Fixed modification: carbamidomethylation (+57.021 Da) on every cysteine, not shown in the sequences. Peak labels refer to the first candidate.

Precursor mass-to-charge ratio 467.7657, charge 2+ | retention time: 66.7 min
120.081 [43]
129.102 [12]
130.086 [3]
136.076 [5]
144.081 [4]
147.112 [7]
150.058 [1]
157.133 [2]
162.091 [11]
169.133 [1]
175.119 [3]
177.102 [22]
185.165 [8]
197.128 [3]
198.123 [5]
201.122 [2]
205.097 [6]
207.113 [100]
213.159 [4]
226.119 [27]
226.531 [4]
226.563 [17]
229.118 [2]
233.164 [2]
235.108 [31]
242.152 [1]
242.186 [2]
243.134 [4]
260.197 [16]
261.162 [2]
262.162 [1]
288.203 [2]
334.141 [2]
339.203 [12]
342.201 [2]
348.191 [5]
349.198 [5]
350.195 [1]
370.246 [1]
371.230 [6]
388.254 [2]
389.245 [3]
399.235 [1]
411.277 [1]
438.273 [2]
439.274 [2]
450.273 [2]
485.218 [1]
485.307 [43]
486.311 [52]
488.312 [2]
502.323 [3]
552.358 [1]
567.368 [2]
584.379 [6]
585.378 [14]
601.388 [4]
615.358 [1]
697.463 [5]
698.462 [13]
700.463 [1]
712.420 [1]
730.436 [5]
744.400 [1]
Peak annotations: 147.11 y_1 +K; 260.20 y_2 +L; 488.31 y_4 +EV; 601.39 y_5 +I; 730.44 y_6 +E; 205.10 b_2 +FG; 334.14 b_3 +E; 129.10 y_1-H2O; 130.09 y_1-NH3; 242.19 y_2-H2O; 712.42 y_6-H2O; 177.10 a_2; 120.08 imm(F)
Candidate: FGEIEVLK [good]
Mods: none | Molecular formula: C44H71N9O13 | Monoisotopic mass: 933.5171 Da | Precursor error: -0.3 ppm | Share of listed intensity explained: 23% | Protein: ATPase component of Mn/Zn ABC-type transporter (Ferpe_1189, H9UCN9) | Taxon: Fervidobacterium pennivorans | Precursor neutral mass: 933.517 Da | Residues whose order the peaks leave open: F1-G2, E5-V6
Probable co-eluting peptide: SFLVPQLK/2 at m/z 466.28, with 235.11 b_2; 348.19 b_3; 388.25 y_3; 485.31 y_4; 584.38 y_5; 697.46 y_6

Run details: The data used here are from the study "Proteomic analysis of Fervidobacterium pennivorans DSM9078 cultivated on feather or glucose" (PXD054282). The sample analysed here came from Fervidobacterium pennivorans DSM 9078. Experimental condition: strain: DSM 9078; genome: CP003260. Proteolytic enzyme: trypsin. Run on Orbitrap Exploris 480.